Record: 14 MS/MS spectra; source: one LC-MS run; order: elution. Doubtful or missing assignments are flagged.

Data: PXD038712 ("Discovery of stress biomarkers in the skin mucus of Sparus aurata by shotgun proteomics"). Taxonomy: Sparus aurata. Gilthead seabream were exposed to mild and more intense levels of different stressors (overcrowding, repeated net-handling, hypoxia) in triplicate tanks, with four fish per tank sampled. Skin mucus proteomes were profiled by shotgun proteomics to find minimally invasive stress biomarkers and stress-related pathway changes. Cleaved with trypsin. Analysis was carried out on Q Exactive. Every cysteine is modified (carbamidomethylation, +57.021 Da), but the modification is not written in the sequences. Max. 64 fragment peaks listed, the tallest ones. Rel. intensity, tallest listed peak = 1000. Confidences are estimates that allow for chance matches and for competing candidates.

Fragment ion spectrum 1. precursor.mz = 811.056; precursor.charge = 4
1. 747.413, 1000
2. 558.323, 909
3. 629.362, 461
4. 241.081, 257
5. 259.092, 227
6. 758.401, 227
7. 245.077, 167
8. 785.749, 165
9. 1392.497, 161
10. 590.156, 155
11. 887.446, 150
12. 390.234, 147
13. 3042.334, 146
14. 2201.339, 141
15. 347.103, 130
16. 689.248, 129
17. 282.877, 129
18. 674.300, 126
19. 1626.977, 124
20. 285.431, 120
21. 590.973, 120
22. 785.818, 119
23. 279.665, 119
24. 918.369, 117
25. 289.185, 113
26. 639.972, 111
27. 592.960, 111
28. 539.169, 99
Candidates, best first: {"AKEESEEDDDDEDDEDDDEEEEAPATAAK": "90%"}
Peak annotations:
1. 747.413, 1000 <?>
2. 558.323, 909 <y6>
3. 629.362, 461 <y7>
4. 241.081, 257 <internal EE-H2O>
5. 259.092, 227 <internal EE>
6. 758.401, 227 <y8>
7. 245.077, 167 <internal ED>
8. 785.749, 165 <?>
9. 1392.497, 161 <b12>
10. 590.156, 155 <?>
11. 887.446, 150 <y9>
12. 390.234, 147 <y4>
13. 3042.334, 146 <?>
14. 2201.339, 141 <?>
15. 347.103, 130 <?>
16. 689.248, 129 <?>
17. 282.877, 129 <?>
18. 674.300, 126 <b6>
19. 1626.977, 124 <?>
20. 285.431, 120 <?>
21. 590.973, 120 <?>
22. 785.818, 119 <?>
23. 279.665, 119 <y6++>
24. 918.369, 117 <b8>
25. 289.185, 113 <y3>
26. 639.972, 111 <?>
27. 592.960, 111 <?>
28. 539.169, 99 <?>

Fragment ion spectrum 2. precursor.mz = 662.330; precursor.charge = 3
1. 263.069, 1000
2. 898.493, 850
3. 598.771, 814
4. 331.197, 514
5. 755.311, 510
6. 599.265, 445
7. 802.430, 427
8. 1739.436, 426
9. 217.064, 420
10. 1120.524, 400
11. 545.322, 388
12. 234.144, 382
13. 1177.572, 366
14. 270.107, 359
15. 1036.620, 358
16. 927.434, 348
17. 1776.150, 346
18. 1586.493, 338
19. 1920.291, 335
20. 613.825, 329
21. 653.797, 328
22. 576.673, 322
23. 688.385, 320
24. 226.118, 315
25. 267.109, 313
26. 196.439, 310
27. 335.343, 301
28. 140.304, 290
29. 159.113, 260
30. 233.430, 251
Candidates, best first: {"HEFGSQSVSQPQQTLPSK": "90%"}
Peak annotations:
1. 263.069, 1000 <?>
2. 898.493, 850 <y8>
3. 598.771, 814 <?>
4. 331.197, 514 <y3>
5. 755.311, 510 <b7-H2O>
6. 599.265, 445 <?>
7. 802.430, 427 <?>
8. 1739.436, 426 <?>
9. 217.064, 420 <?>
10. 1120.524, 400 <?>
11. 545.322, 388 <y5>
12. 234.144, 382 <y2>
13. 1177.572, 366 <?>
14. 270.107, 359 <?>
15. 1036.620, 358 <?>
16. 927.434, 348 <?>
17. 1776.150, 346 <?>
18. 1586.493, 338 <?>
19. 1920.291, 335 <?>
20. 613.825, 329 <?>
21. 653.797, 328 <?>
22. 576.673, 322 <?>
23. 688.385, 320 <?>
24. 226.118, 315 <?>
25. 267.109, 313 <b2>
26. 196.439, 310 <?>
27. 335.343, 301 <?>
28. 140.304, 290 <?>
29. 159.113, 260 <?>
30. 233.430, 251 <?>

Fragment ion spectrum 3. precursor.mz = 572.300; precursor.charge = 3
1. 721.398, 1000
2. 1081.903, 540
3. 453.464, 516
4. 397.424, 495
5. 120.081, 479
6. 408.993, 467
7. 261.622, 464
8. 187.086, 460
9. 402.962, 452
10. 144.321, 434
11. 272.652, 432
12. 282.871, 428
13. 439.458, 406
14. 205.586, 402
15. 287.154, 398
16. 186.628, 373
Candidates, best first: {"WSLSVRPTEVQEQR": "60%"}
Peak annotations:
1. 721.398, 1000 <y12++>
2. 1081.903, 540 <?>
3. 453.464, 516 <?>
4. 397.424, 495 <?>
5. 120.081, 479 <?>
6. 408.993, 467 <?>
7. 261.622, 464 <?>
8. 187.086, 460 <?>
9. 402.962, 452 <?>
10. 144.321, 434 <?>
11. 272.652, 432 <?>
12. 282.871, 428 <?>
13. 439.458, 406 <?>
14. 205.586, 402 <?>
15. 287.154, 398 <?>
16. 186.628, 373 <?>

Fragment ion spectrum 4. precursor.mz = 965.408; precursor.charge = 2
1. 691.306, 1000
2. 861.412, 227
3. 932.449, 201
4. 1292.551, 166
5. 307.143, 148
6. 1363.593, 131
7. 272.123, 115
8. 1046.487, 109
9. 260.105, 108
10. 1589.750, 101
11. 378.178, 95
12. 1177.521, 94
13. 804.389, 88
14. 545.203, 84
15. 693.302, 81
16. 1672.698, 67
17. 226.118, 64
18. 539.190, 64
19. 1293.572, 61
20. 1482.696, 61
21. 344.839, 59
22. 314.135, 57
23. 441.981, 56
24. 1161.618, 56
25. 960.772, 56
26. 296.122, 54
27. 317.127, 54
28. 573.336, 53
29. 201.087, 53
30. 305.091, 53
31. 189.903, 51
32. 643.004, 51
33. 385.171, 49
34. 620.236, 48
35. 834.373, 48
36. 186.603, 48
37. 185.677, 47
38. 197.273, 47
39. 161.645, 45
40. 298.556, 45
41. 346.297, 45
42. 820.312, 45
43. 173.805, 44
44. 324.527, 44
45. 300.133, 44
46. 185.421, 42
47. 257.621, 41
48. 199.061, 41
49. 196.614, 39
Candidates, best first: {"VCGSYADMNAGLPSEACK": "99%"}
Peak annotations:
1. 691.306, 1000 <y6>
2. 861.412, 227 <y8>
3. 932.449, 201 <y9>
4. 1292.551, 166 <y12>
5. 307.143, 148 <y2>
6. 1363.593, 131 <y13>
7. 272.123, 115 <?>
8. 1046.487, 109 <y10>
9. 260.105, 108 <b2>
10. 1589.750, 101 <?>
11. 378.178, 95 <y3>
12. 1177.521, 94 <y11>
13. 804.389, 88 <y7>
14. 545.203, 84 <internal PSEAC>
15. 693.302, 81 <?>
16. 1672.698, 67 <?>
17. 226.118, 64 <?>
18. 539.190, 64 <?>
19. 1293.572, 61 <?>
20. 1482.696, 61 <?>
21. 344.839, 59 <?>
22. 314.135, 57 <internal PSE>
23. 441.981, 56 <?>
24. 1161.618, 56 <?>
25. 960.772, 56 <?>
26. 296.122, 54 <internal PSE-H2O>
27. 317.127, 54 <b3>
28. 573.336, 53 <?>
29. 201.087, 53 <internal EA>
30. 305.091, 53 <internal CGS>
31. 189.903, 51 <?>
32. 643.004, 51 <?>
33. 385.171, 49 <internal PSEA>
34. 620.236, 48 <?>
35. 834.373, 48 <?>
36. 186.603, 48 <?>
37. 185.677, 47 <?>
38. 197.273, 47 <?>
39. 161.645, 45 <?>
40. 298.556, 45 <?>
41. 346.297, 45 <?>
42. 820.312, 45 <?>
43. 173.805, 44 <?>
44. 324.527, 44 <?>
45. 300.133, 44 <?>
46. 185.421, 42 <?>
47. 257.621, 41 <?>
48. 199.061, 41 <?>
49. 196.614, 39 <?>

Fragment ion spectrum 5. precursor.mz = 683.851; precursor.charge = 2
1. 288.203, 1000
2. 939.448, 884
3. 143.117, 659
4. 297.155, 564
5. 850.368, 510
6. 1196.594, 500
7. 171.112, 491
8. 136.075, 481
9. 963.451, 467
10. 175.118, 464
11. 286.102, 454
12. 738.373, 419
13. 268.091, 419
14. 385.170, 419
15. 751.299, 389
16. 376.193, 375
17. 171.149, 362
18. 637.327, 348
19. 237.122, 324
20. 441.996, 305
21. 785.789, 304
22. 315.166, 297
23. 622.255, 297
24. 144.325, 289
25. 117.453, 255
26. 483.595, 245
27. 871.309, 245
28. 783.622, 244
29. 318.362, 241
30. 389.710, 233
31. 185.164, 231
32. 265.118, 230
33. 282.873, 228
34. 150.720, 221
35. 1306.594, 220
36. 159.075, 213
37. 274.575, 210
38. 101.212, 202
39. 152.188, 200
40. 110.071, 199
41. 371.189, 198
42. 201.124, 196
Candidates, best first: {"AVGSISNTSFDIR": "99%"}
Peak annotations:
1. 288.203, 1000 <y2>
2. 939.448, 884 <y8>
3. 143.117, 659 <a2>
4. 297.155, 564 <b4-H2O>
5. 850.368, 510 <?>
6. 1196.594, 500 <y11>
7. 171.112, 491 <b2>
8. 136.075, 481 <?>
9. 963.451, 467 <?>
10. 175.118, 464 <y1>
11. 286.102, 454 <?>
12. 738.373, 419 <y6>
13. 268.091, 419 <?>
14. 385.170, 419 <?>
15. 751.299, 389 <?>
16. 376.193, 375 <?>
17. 171.149, 362 <?>
18. 637.327, 348 <y5>
19. 237.122, 324 <?>
20. 441.996, 305 <?>
21. 785.789, 304 <?>
22. 315.166, 297 <b4>
23. 622.255, 297 <?>
24. 144.325, 289 <?>
25. 117.453, 255 <?>
26. 483.595, 245 <?>
27. 871.309, 245 <?>
28. 783.622, 244 <?>
29. 318.362, 241 <?>
30. 389.710, 233 <?>
31. 185.164, 231 <?>
32. 265.118, 230 <?>
33. 282.873, 228 <?>
34. 150.720, 221 <?>
35. 1306.594, 220 <?>
36. 159.075, 213 <?>
37. 274.575, 210 <?>
38. 101.212, 202 <?>
39. 152.188, 200 <?>
40. 110.071, 199 <?>
41. 371.189, 198 <?>
42. 201.124, 196 <?>
Looks chimeric with: DTSVIVEMDNSR [z=2] - y3 = 376.193 | y5 = 622.255 | y6 = 751.299 | y7 = 850.368 | y8 = 963.451

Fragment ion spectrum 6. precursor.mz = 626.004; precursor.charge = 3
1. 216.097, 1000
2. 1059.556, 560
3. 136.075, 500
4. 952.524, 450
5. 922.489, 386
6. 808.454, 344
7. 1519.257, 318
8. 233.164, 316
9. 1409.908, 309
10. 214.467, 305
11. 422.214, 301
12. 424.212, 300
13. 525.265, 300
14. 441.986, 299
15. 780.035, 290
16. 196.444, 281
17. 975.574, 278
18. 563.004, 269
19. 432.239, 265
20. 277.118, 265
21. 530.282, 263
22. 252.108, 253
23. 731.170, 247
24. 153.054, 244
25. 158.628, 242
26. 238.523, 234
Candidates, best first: {"TNEFIVIHNGIITNYK": "90%"}
Peak annotations:
1. 216.097, 1000 <b2>
2. 1059.556, 560 <y9>
3. 136.075, 500 <immonium Y>
4. 952.524, 450 <?>
5. 922.489, 386 <y8>
6. 808.454, 344 <y7>
7. 1519.257, 318 <?>
8. 233.164, 316 <?>
9. 1409.908, 309 <?>
10. 214.467, 305 <?>
11. 422.214, 301 <internal IHNG>
12. 424.212, 300 <?>
13. 525.265, 300 <y4>
14. 441.986, 299 <?>
15. 780.035, 290 <?>
16. 196.444, 281 <?>
17. 975.574, 278 <?>
18. 563.004, 269 <?>
19. 432.239, 265 <?>
20. 277.118, 265 <internal EF>
21. 530.282, 263 <y9++>
22. 252.108, 253 <internal HN>
23. 731.170, 247 <?>
24. 153.054, 244 <?>
25. 158.628, 242 <?>
26. 238.523, 234 <?>

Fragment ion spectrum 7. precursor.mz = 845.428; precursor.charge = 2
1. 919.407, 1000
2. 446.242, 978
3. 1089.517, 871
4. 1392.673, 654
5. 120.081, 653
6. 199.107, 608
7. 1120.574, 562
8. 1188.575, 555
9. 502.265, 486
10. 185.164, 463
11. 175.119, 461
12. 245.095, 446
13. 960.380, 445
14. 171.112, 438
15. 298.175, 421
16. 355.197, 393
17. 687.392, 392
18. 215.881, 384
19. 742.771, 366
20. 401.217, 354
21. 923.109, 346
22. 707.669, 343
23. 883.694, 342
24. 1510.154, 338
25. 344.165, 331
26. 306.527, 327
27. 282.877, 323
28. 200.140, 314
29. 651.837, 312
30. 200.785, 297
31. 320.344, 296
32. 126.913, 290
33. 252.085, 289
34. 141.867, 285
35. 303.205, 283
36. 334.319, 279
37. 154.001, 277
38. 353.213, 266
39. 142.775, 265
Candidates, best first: {"TPVGFVGLGNMGNPMAK": "90%"}
Peak annotations:
1. 919.407, 1000 <y9>
2. 446.242, 978 <y4>
3. 1089.517, 871 <y11>
4. 1392.673, 654 <y14>
5. 120.081, 653 <immonium F>
6. 199.107, 608 <b2>
7. 1120.574, 562 <?>
8. 1188.575, 555 <y12>
9. 502.265, 486 <b5>
10. 185.164, 463 <?>
11. 175.119, 461 <?>
12. 245.095, 446 <?>
13. 960.380, 445 <?>
14. 171.112, 438 <a2>
15. 298.175, 421 <b3>
16. 355.197, 393 <b4>
17. 687.392, 392 <?>
18. 215.881, 384 <?>
19. 742.771, 366 <?>
20. 401.217, 354 <internal PVGF>
21. 923.109, 346 <?>
22. 707.669, 343 <?>
23. 883.694, 342 <?>
24. 1510.154, 338 <?>
25. 344.165, 331 <?>
26. 306.527, 327 <?>
27. 282.877, 323 <?>
28. 200.140, 314 <y2-H2O>
29. 651.837, 312 <?>
30. 200.785, 297 <?>
31. 320.344, 296 <?>
32. 126.913, 290 <?>
33. 252.085, 289 <?>
34. 141.867, 285 <?>
35. 303.205, 283 <?>
36. 334.319, 279 <?>
37. 154.001, 277 <?>
38. 353.213, 266 <?>
39. 142.775, 265 <?>

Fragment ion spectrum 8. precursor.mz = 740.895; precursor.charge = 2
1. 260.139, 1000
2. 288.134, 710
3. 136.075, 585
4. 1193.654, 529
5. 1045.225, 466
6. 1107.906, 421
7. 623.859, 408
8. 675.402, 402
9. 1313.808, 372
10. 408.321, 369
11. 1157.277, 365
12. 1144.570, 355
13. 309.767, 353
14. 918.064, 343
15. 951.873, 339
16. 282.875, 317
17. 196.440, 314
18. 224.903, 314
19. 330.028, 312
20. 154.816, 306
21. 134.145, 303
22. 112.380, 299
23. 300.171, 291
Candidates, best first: {"TWYNQLSLNTLK": "60%"}
Peak annotations:
1. 260.139, 1000 <a2>
2. 288.134, 710 <b2>
3. 136.075, 585 <immonium Y>
4. 1193.654, 529 <y10>
5. 1045.225, 466 <?>
6. 1107.906, 421 <?>
7. 623.859, 408 <?>
8. 675.402, 402 <y6>
9. 1313.808, 372 <?>
10. 408.321, 369 <?>
11. 1157.277, 365 <?>
12. 1144.570, 355 <?>
13. 309.767, 353 <?>
14. 918.064, 343 <?>
15. 951.873, 339 <?>
16. 282.875, 317 <?>
17. 196.440, 314 <?>
18. 224.903, 314 <?>
19. 330.028, 312 <?>
20. 154.816, 306 <?>
21. 134.145, 303 <?>
22. 112.380, 299 <?>
23. 300.171, 291 <?>

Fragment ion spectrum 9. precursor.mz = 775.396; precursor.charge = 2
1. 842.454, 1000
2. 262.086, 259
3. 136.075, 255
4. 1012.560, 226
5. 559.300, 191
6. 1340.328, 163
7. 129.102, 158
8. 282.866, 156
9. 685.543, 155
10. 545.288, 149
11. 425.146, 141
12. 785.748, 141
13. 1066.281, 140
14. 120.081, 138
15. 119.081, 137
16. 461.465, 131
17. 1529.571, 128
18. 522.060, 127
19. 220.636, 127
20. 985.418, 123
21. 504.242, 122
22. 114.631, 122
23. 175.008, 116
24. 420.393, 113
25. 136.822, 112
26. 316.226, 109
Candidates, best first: {"TCYLGLPSLPCLR": "90%"}
Peak annotations:
1. 842.454, 1000 <y7>
2. 262.086, 259 <b2>
3. 136.075, 255 <immonium Y>
4. 1012.560, 226 <y9>
5. 559.300, 191 <?>
6. 1340.328, 163 <?>
7. 129.102, 158 <?>
8. 282.866, 156 <?>
9. 685.543, 155 <?>
10. 545.288, 149 <y4>
11. 425.146, 141 <b3>
12. 785.748, 141 <?>
13. 1066.281, 140 <?>
14. 120.081, 138 <?>
15. 119.081, 137 <?>
16. 461.465, 131 <?>
17. 1529.571, 128 <?>
18. 522.060, 127 <?>
19. 220.636, 127 <?>
20. 985.418, 123 <?>
21. 504.242, 122 <?>
22. 114.631, 122 <?>
23. 175.008, 116 <?>
24. 420.393, 113 <?>
25. 136.822, 112 <?>
26. 316.226, 109 <?>

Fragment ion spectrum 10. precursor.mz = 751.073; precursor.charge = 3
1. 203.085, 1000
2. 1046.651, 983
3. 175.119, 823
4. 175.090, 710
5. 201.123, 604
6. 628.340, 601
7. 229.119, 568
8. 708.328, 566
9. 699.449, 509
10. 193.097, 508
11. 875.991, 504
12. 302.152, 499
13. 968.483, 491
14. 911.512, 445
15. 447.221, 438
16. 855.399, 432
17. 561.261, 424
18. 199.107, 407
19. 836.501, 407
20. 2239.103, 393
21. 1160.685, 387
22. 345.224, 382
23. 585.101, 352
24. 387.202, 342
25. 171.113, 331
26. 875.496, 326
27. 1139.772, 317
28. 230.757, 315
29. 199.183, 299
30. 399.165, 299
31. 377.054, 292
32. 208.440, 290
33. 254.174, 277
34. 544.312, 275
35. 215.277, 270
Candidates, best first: {"MAVEAAGFSLNNPLHQIIVAR": "90%"}
Peak annotations:
1. 203.085, 1000 <b2>
2. 1046.651, 983 <y9>
3. 175.119, 823 <y1>
4. 175.090, 710 <a2>
5. 201.123, 604 <?>
6. 628.340, 601 <?>
7. 229.119, 568 <?>
8. 708.328, 566 <?>
9. 699.449, 509 <y6>
10. 193.097, 508 <?>
11. 875.991, 504 <y16++ isotope>
12. 302.152, 499 <b3>
13. 968.483, 491 <?>
14. 911.512, 445 <?>
15. 447.221, 438 <?>
16. 855.399, 432 <?>
17. 561.261, 424 <?>
18. 199.107, 407 <?>
19. 836.501, 407 <y7>
20. 2239.103, 393 <?>
21. 1160.685, 387 <y10>
22. 345.224, 382 <y3>
23. 585.101, 352 <?>
24. 387.202, 342 <?>
25. 171.113, 331 <?>
26. 875.496, 326 <y16++>
27. 1139.772, 317 <?>
28. 230.757, 315 <?>
29. 199.183, 299 <?>
30. 399.165, 299 <?>
31. 377.054, 292 <?>
32. 208.440, 290 <?>
33. 254.174, 277 <?>
34. 544.312, 275 <?>
35. 215.277, 270 <?>

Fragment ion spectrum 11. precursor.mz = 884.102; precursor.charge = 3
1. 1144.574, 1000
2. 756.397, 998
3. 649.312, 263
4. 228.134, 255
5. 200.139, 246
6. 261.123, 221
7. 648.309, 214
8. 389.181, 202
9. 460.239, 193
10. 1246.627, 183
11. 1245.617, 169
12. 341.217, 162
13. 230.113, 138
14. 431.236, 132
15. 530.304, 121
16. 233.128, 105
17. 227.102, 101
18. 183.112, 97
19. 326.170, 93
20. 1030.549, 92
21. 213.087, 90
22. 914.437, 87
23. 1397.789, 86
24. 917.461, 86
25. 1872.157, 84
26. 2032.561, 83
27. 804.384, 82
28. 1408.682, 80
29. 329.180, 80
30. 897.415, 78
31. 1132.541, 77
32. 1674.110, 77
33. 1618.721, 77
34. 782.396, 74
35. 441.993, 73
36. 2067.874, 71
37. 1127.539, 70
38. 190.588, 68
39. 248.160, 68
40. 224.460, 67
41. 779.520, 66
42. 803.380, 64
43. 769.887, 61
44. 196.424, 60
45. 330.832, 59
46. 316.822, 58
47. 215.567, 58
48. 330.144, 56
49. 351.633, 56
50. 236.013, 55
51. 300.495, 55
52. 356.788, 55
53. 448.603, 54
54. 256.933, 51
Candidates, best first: {"NLLENSGWVTQYTPYQPEVAQGR": "90%"}
Peak annotations:
1. 1144.574, 1000 <y10>
2. 756.397, 998 <y7>
3. 649.312, 263 <?>
4. 228.134, 255 <b2>
5. 200.139, 246 <a2>
6. 261.123, 221 <internal PY>
7. 648.309, 214 <?>
8. 389.181, 202 <internal PYQ>
9. 460.239, 193 <?>
10. 1246.627, 183 <y11 isotope>
11. 1245.617, 169 <y11>
12. 341.217, 162 <b3>
13. 230.113, 138 <internal TQ>
14. 431.236, 132 <y4>
15. 530.304, 121 <y5>
16. 233.128, 105 <internal PY-CO>
17. 227.102, 101 <internal PE>
18. 183.112, 97 <?>
19. 326.170, 93 <internal PEV>
20. 1030.549, 92 <?>
21. 213.087, 90 <?>
22. 914.437, 87 <b8>
23. 1397.789, 86 <?>
24. 917.461, 86 <?>
25. 1872.157, 84 <?>
26. 2032.561, 83 <?>
27. 804.384, 82 <?>
28. 1408.682, 80 <y12>
29. 329.180, 80 <internal VTQ>
30. 897.415, 78 <b8-NH3>
31. 1132.541, 77 <?>
32. 1674.110, 77 <?>
33. 1618.721, 77 <?>
34. 782.396, 74 <?>
35. 441.993, 73 <?>
36. 2067.874, 71 <?>
37. 1127.539, 70 <y10-NH3>
38. 190.588, 68 <?>
39. 248.160, 68 <?>
40. 224.460, 67 <?>
41. 779.520, 66 <?>
42. 803.380, 64 <?>
43. 769.887, 61 <?>
44. 196.424, 60 <?>
45. 330.832, 59 <?>
46. 316.822, 58 <?>
47. 215.567, 58 <?>
48. 330.144, 56 <?>
49. 351.633, 56 <?>
50. 236.013, 55 <?>
51. 300.495, 55 <?>
52. 356.788, 55 <?>
53. 448.603, 54 <?>
54. 256.933, 51 <?>

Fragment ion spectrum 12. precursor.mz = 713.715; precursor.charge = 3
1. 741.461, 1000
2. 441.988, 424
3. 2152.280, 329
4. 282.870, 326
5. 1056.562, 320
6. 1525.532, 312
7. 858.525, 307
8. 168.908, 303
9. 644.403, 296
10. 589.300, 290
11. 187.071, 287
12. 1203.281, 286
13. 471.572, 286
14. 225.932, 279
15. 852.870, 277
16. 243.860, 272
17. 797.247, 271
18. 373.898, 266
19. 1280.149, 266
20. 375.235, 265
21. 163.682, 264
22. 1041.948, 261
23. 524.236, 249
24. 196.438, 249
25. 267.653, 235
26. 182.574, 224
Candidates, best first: {"EGGLGEAVLSAVGEEPGIVVTR": "60%"}
Peak annotations:
1. 741.461, 1000 <y7>
2. 441.988, 424 <?>
3. 2152.280, 329 <?>
4. 282.870, 326 <?>
5. 1056.562, 320 <y10>
6. 1525.532, 312 <?>
7. 858.525, 307 <?>
8. 168.908, 303 <?>
9. 644.403, 296 <y6>
10. 589.300, 290 <?>
11. 187.071, 287 <b2>
12. 1203.281, 286 <?>
13. 471.572, 286 <?>
14. 225.932, 279 <?>
15. 852.870, 277 <?>
16. 243.860, 272 <?>
17. 797.247, 271 <?>
18. 373.898, 266 <?>
19. 1280.149, 266 <?>
20. 375.235, 265 <y3>
21. 163.682, 264 <?>
22. 1041.948, 261 <?>
23. 524.236, 249 <?>
24. 196.438, 249 <?>
25. 267.653, 235 <?>
26. 182.574, 224 <?>

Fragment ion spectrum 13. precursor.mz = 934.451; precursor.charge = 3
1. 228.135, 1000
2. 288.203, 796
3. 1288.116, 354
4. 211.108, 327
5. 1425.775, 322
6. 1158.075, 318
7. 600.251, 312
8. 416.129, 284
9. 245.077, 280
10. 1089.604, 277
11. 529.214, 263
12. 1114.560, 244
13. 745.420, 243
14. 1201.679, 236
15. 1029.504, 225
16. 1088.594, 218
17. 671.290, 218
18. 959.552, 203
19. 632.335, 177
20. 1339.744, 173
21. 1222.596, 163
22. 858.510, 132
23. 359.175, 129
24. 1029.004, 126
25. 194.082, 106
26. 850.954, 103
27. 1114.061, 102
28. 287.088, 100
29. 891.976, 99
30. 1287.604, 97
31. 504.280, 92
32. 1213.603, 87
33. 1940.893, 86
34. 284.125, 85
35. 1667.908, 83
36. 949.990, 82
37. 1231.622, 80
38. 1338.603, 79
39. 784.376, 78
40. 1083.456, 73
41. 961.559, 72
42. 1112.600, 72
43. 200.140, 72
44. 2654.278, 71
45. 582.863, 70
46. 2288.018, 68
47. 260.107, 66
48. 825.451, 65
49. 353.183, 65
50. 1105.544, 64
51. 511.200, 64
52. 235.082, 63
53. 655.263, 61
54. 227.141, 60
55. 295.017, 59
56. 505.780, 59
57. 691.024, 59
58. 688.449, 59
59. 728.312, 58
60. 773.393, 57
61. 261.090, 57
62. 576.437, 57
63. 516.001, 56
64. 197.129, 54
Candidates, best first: {"VQMESGLCDDQLSHLETLLQTDIR": "99%"}
Peak annotations:
1. 228.135, 1000 <b2>
2. 288.203, 796 <y2>
3. 1288.116, 354 <?>
4. 211.108, 327 <b2-NH3>
5. 1425.775, 322 <y12>
6. 1158.075, 318 <?>
7. 600.251, 312 <?>
8. 416.129, 284 <?>
9. 245.077, 280 <?>
10. 1089.604, 277 <y9 isotope>
11. 529.214, 263 <?>
12. 1114.560, 244 <y19++ isotope>
13. 745.420, 243 <y6>
14. 1201.679, 236 <y10>
15. 1029.504, 225 <y17++ isotope>
16. 1088.594, 218 <y9>
17. 671.290, 218 <?>
18. 959.552, 203 <y8>
19. 632.335, 177 <y5>
20. 1339.744, 173 <?>
21. 1222.596, 163 <?>
22. 858.510, 132 <y7>
23. 359.175, 129 <b3>
24. 1029.004, 126 <y17++>
25. 194.082, 106 <?>
26. 850.954, 103 <?>
27. 1114.061, 102 <y19++>
28. 287.088, 100 <?>
29. 891.976, 99 <?>
30. 1287.604, 97 <y22++>
31. 504.280, 92 <y4>
32. 1213.603, 87 <?>
33. 1940.893, 86 <?>
34. 284.125, 85 <?>
35. 1667.908, 83 <?>
36. 949.990, 82 <?>
37. 1231.622, 80 <?>
38. 1338.603, 79 <?>
39. 784.376, 78 <?>
40. 1083.456, 73 <?>
41. 961.559, 72 <?>
42. 1112.600, 72 <?>
43. 200.140, 72 <a2>
44. 2654.278, 71 <?>
45. 582.863, 70 <?>
46. 2288.018, 68 <?>
47. 260.107, 66 <internal QM>
48. 825.451, 65 <y14-NH3++>
49. 353.183, 65 <?>
50. 1105.544, 64 <y19-NH3++>
51. 511.200, 64 <?>
52. 235.082, 63 <?>
53. 655.263, 61 <?>
54. 227.141, 60 <?>
55. 295.017, 59 <?>
56. 505.780, 59 <?>
57. 691.024, 59 <?>
58. 688.449, 59 <?>
59. 728.312, 58 <?>
60. 773.393, 57 <?>
61. 261.090, 57 <internal ME>
62. 576.437, 57 <?>
63. 516.001, 56 <?>
64. 197.129, 54 <?>

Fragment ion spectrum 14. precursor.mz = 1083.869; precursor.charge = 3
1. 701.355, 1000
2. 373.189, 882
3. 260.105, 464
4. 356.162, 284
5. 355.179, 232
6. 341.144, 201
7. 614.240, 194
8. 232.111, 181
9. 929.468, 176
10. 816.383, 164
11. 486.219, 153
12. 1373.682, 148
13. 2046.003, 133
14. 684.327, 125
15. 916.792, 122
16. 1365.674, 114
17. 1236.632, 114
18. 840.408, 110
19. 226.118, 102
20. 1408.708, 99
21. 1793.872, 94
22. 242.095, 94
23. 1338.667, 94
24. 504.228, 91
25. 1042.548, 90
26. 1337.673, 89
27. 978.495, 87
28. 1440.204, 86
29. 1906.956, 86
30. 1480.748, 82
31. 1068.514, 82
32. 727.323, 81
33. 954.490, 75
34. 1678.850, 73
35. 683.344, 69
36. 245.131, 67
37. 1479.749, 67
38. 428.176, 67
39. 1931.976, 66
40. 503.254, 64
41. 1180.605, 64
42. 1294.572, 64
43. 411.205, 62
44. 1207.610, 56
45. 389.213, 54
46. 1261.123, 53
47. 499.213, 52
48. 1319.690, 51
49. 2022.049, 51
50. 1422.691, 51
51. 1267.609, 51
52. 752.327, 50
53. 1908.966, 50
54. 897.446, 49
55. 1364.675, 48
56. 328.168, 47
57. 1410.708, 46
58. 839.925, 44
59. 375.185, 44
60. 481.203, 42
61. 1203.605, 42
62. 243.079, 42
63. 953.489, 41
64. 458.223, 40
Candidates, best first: {"QMLMPQDSADLLLDAQAATGHIIDPTNNQK": "99%"}
Peak annotations:
1. 701.355, 1000 <y6>
2. 373.189, 882 <b3>
3. 260.105, 464 <b2>
4. 356.162, 284 <b3-NH3>
5. 355.179, 232 <b3-H2O>
6. 341.144, 201 <internal PQD>
7. 614.240, 194 <internal PQDSAD>
8. 232.111, 181 <a2>
9. 929.468, 176 <y8>
10. 816.383, 164 <y7>
11. 486.219, 153 <b4-H2O>
12. 1373.682, 148 <y26++>
13. 2046.003, 133 <?>
14. 684.327, 125 <y6-NH3>
15. 916.792, 122 <?>
16. 1365.674, 114 <?>
17. 1236.632, 114 <y11>
18. 840.408, 110 <?>
19. 226.118, 102 <internal PQ>
20. 1408.708, 99 <y13>
21. 1793.872, 94 <y17>
22. 242.095, 94 <b2-H2O>
23. 1338.667, 94 <y12 isotope>
24. 504.228, 91 <b4>
25. 1042.548, 90 <y9>
26. 1337.673, 89 <y12>
27. 978.495, 87 <?>
28. 1440.204, 86 <?>
29. 1906.956, 86 <y18>
30. 1480.748, 82 <y14 isotope>
31. 1068.514, 82 <?>
32. 727.323, 81 <?>
33. 954.490, 75 <?>
34. 1678.850, 73 <y16>
35. 683.344, 69 <y6-H2O>
36. 245.131, 67 <internal ML>
37. 1479.749, 67 <y14>
38. 428.176, 67 <internal PQDS>
39. 1931.976, 66 <?>
40. 503.254, 64 <y4>
41. 1180.605, 64 <?>
42. 1294.572, 64 <?>
43. 411.205, 62 <?>
44. 1207.610, 56 <?>
45. 389.213, 54 <y3>
46. 1261.123, 53 <y24++>
47. 499.213, 52 <internal PQDSA>
48. 1319.690, 51 <?>
49. 2022.049, 51 <?>
50. 1422.691, 51 <?>
51. 1267.609, 51 <?>
52. 752.327, 50 <?>
53. 1908.966, 50 <?>
54. 897.446, 49 <y17++>
55. 1364.675, 48 <y26-H2O++>
56. 328.168, 47 <?>
57. 1410.708, 46 <?>
58. 839.925, 44 <y16++>
59. 375.185, 44 <?>
60. 481.203, 42 <?>
61. 1203.605, 42 <y23++>
62. 243.079, 42 <b2-NH3>
63. 953.489, 41 <?>
64. 458.223, 40 <?>